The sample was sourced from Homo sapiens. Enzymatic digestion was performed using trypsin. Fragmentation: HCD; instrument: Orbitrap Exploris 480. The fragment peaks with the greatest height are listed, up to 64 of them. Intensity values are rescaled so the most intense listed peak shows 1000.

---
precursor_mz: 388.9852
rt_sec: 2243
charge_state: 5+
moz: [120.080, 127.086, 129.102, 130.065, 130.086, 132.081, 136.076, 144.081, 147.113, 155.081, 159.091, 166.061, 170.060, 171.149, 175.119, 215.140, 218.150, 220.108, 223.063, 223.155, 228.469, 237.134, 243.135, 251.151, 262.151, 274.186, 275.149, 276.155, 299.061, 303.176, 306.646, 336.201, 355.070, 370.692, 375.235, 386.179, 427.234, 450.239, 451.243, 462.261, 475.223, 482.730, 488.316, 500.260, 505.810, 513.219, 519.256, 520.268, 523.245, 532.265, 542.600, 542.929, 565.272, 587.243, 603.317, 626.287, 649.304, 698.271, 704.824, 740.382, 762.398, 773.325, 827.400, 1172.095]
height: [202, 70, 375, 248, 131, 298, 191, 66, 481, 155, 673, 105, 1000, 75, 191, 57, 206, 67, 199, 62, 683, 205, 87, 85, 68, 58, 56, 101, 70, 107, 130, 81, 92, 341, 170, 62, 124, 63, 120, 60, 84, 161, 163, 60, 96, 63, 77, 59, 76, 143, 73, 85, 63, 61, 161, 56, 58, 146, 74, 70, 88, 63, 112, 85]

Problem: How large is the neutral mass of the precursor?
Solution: Applying (m/z − 1.00728) × 5 yields 1939.890 Da.

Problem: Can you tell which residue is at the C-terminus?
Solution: That is lysine (K).

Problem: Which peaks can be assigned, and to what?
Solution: 147.113 y(1)+; 218.150 y(2)+; 603.317 y(5)+; 740.382 y(6)+; 370.692 y(6)++; 427.234 y(7)++; 520.268 y(8)++; 542.600 y(13)+++; 129.102 y(1)-H2O+; 130.086 y(1)-NH3+; 626.287 y(10)-H2O++; 386.179 internal NRD; 159.091 imm. W; 542.929 y(13)+++ iso1

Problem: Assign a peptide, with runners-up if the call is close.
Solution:
* WEAERDDWLHNRDAK (secure)

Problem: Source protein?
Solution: CCAAT/enhancer-binding protein zeta (CEBPZ, Q03701), residues 1015 to 1029.

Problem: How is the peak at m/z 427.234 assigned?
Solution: The peak at m/z 427.234 belongs to y(7)++, i.e. the last 7 residues (LHNRDAK), charge 2+.

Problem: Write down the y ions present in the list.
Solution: y1, y2, y5, y6, y7, y8 and y13.